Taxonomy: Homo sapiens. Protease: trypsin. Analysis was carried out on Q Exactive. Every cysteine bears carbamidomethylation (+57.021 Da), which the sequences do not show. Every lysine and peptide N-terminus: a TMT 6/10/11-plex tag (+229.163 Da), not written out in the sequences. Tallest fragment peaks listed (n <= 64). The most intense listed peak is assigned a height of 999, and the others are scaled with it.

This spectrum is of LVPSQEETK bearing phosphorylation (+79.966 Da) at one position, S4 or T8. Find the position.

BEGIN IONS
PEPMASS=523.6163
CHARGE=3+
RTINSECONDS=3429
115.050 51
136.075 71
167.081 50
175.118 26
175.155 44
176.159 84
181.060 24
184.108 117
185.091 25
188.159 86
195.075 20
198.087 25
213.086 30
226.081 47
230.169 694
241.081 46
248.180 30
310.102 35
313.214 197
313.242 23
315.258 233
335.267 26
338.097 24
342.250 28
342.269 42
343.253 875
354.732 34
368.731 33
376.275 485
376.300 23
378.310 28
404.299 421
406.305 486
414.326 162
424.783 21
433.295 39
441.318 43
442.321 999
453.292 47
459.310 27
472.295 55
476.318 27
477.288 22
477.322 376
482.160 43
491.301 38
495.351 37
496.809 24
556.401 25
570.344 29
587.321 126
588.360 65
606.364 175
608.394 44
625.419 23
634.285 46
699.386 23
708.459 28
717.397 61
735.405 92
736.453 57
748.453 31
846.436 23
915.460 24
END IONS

Fits S4, not T8: y2 at 477.322, y3 at 606.364 and y4 at 735.405. Modified at S4: LVPS[+79.9663]QEETK.

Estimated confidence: 0.99
Labelled peaks: 230.169 intact tag | 315.258 a1 | 343.253 b1 | 376.275 y1 | 414.326 a2 | 442.321 b2 | 459.310 y2-H2O | 477.322 y2 | 606.364 y3 | 608.394 b4-H3PO4 | 717.397 y4-H2O | 735.405 y4 | 736.453 b5-H3PO4 | 846.436 y5-NH3